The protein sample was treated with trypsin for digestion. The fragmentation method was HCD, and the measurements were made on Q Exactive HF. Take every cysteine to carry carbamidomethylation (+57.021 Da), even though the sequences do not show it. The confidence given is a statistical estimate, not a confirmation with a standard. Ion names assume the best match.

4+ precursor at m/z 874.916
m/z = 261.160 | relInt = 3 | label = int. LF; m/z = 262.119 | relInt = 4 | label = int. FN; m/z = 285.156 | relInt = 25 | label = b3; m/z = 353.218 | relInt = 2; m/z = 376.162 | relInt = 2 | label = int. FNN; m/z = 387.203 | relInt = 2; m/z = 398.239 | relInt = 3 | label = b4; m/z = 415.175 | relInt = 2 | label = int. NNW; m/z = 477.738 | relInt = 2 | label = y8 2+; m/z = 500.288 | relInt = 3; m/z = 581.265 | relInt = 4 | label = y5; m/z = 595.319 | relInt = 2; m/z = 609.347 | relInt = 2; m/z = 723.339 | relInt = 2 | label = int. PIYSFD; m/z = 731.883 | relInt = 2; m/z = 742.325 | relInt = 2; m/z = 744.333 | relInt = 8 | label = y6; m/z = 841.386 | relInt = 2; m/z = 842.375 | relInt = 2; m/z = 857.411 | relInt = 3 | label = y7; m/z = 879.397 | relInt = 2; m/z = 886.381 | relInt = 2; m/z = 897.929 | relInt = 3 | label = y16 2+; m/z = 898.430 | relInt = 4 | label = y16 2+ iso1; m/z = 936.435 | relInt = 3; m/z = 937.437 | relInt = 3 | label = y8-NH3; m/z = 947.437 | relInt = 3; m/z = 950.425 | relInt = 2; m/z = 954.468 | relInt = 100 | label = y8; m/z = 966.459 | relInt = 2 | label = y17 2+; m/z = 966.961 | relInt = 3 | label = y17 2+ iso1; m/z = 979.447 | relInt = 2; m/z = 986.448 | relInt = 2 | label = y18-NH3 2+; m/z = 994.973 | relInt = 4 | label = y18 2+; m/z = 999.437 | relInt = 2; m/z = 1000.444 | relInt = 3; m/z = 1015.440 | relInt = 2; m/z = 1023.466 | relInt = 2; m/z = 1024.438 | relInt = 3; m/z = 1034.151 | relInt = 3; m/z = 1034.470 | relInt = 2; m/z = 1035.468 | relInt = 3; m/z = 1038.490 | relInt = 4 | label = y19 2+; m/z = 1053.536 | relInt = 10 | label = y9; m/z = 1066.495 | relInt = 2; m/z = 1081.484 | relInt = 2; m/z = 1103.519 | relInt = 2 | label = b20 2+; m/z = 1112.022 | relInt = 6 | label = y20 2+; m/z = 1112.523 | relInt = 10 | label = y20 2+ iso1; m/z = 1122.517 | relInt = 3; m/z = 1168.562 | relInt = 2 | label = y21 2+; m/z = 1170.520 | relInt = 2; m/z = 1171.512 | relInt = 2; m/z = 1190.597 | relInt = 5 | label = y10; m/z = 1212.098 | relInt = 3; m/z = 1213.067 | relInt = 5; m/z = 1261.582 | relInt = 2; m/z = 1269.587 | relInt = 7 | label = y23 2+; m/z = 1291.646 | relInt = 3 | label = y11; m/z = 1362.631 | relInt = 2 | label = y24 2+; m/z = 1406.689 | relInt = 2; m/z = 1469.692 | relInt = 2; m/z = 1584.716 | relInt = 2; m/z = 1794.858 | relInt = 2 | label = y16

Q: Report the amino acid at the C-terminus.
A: R, arginine.

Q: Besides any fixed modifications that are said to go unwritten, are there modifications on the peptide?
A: None to report.

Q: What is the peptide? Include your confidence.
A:
1. GQVLFNNWDSIFSGHGGQFNTHVPIYSFDGR: 0.99

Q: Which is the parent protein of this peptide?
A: Collagen alpha-1(XV) chain (A0A480QLU3), residues 1258 to 1288; number of other genes with the same peptide: 69.

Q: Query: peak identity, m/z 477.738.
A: m/z 477.738 is y8 2+: the last 8 residues (PIYSFDGR), charge 2+.

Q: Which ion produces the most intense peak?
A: What appears at m/z 954.468 is y8, namely the last 8 residues (PIYSFDGR), charge 1+.